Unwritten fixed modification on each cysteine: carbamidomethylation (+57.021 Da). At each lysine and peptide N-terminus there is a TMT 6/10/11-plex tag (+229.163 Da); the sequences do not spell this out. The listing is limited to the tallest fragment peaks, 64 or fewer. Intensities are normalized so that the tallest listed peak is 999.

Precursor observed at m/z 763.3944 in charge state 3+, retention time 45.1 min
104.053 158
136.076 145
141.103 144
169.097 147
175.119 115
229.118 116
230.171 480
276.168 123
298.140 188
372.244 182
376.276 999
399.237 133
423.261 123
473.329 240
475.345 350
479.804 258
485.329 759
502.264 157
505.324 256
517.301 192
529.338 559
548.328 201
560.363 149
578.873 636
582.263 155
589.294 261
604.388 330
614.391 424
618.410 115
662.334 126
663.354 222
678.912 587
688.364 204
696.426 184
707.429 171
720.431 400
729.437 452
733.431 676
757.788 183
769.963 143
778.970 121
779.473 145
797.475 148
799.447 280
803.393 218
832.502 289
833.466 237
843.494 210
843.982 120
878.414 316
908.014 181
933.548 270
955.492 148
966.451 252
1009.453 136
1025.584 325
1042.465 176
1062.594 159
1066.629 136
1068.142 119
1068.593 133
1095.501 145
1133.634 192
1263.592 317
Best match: AALPNTLDPAEYDVSPETR [99%]
Error: +3.4 ppm
Explained intensity: 26%
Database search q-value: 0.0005
Observed mass: 2287.161 Da
Cleavage: one end was not made by the enzyme
Residues the ladder does not order: A1-A2, P4-N5, L7-D8, P9-A10, P16-E17
Identified fragments:
104.053 158 n/a
136.076 145 Y immonium
141.103 144 n/a
169.097 147 n/a
175.119 115 y1
229.118 116 n/a
230.171 480 whole tag
276.168 123 y2
298.140 188 internal PAE
372.244 182 b2
376.276 999 n/a
399.237 133 n/a
423.261 123 n/a
473.329 240 n/a
475.345 350 n/a
479.804 258 n/a
485.329 759 b3
502.264 157 y4
505.324 256 n/a
517.301 192 n/a
529.338 559 n/a
548.328 201 n/a
560.363 149 n/a
578.873 636 n/a
582.263 155 n/a
589.294 261 y5
604.388 330 n/a
614.391 424 n/a
618.410 115 n/a
662.334 126 n/a
663.354 222 n/a
678.912 587 n/a
688.364 204 y6
696.426 184 b5
707.429 171 n/a
720.431 400 n/a
729.437 452 n/a
733.431 676 n/a
757.788 183 n/a
769.963 143 n/a
778.970 121 n/a
779.473 145 n/a
797.475 148 b6
799.447 280 n/a
803.393 218 y7
832.502 289 n/a
833.466 237 n/a
843.494 210 n/a
843.982 120 n/a
878.414 316 n/a
908.014 181 n/a
933.548 270 n/a
955.492 148 n/a
966.451 252 y8
1009.453 136 n/a
1025.584 325 b8
1042.465 176 n/a
1062.594 159 n/a
1066.629 136 n/a
1068.142 119 n/a
1068.593 133 n/a
1095.501 145 y9
1133.634 192 n/a
1263.592 317 y11

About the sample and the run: The sample is from Rattus norvegicus. Digested with trypsin. Acquisition: HCD on Q Exactive HF.